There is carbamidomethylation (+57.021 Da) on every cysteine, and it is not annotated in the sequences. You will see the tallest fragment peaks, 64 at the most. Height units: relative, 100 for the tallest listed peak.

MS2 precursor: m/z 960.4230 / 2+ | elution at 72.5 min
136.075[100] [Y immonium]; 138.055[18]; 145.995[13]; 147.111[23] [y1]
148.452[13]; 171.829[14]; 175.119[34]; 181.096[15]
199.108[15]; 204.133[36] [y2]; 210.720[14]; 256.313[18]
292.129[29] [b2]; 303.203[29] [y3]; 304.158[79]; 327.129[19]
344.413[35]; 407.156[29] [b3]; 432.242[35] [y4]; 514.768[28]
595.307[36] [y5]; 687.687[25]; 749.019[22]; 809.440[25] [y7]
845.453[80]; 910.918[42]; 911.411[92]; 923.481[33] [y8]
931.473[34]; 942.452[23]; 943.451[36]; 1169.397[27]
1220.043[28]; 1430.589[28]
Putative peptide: YQDAM[Oxidation]DEQNTLYEVGK
Confidence in the match: very high, 99%
Alternative assignments: none in contention
Monoisotopic mass: 1918.8255 Da
Error: +3.1 ppm
Backbone bonds with an ion: 9 of 15
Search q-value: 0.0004
Protein match: Small ribosomal subunit protein uS9m (MEDL_66550, A0A8S3VC88)
Location: 80-95
Species: Mytilus edulis
Neutral mass: 1918.831 Da
Residues the ladder does not order: Y1-Q2, A4-Q8, T10-L11

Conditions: The biological material was derived from Mytilus edulis. Digestive gland mitochondria; Pro-Q Diamond phosphoprotein enrichment; short SDS-PAGE, in-gel reduction, alkylation, trypsin digestion, StageTip cleanup; nano-LC reversed phase ESI-MS/MS on Q Exactive Plus, label-free. Recorded for this sample: material: digestive gland mitochondria; extract: phosphoprotein enrichment; treatment: normoxic control. The enzyme used for digestion was trypsin.